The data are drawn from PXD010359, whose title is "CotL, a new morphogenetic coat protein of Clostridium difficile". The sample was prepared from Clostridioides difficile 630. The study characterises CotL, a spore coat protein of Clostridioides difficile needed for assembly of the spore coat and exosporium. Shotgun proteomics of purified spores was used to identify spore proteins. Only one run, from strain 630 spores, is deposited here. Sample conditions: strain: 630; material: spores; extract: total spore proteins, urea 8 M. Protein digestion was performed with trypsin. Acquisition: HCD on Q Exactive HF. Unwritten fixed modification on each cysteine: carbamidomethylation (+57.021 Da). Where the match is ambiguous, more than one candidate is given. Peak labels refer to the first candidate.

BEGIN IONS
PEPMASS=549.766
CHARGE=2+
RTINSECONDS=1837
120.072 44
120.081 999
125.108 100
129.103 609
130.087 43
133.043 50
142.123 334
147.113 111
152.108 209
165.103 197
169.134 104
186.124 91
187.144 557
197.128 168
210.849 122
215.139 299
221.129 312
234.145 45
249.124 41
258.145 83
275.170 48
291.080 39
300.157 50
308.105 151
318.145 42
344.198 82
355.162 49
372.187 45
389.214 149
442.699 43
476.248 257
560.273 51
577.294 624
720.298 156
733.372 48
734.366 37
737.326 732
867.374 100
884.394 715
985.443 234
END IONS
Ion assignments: 147.11 y1 +K; 275.17 y2 +Q; 389.21 y3 +N; 476.25 y4 +S; 577.29 y5 +T; 737.33 y6 +C; 884.39 y7 +F; 442.70 y7++; 985.44 y8 +T; 215.14 b2 +LT; 129.10 y1-H2O; 130.09 y1-NH3; 258.15 y2-NH3; 372.19 y3-NH3; 560.27 y5-NH3; 720.30 y6-NH3; 867.37 y7-NH3; 197.13 b2-H2O; 344.20 b3-H2O; 187.14 a2; 221.13 internal-TF-CO; 249.12 internal-TF; 308.11 internal-FC; 120.08 Imm-F; 133.04 Imm-C(cam)
Leading candidate: LTFCTSNQK (confidence 99%)
Formula: C46H75N13O16S | Explained intensity: 82% | Bonds covered: 8 of 8 | Protein match: Pyridoxamine 5'-phosphate oxidase family protein (CD630_02790, Q18D22) | Protein positions: 39-47 | Order not fixed by the main ion series: none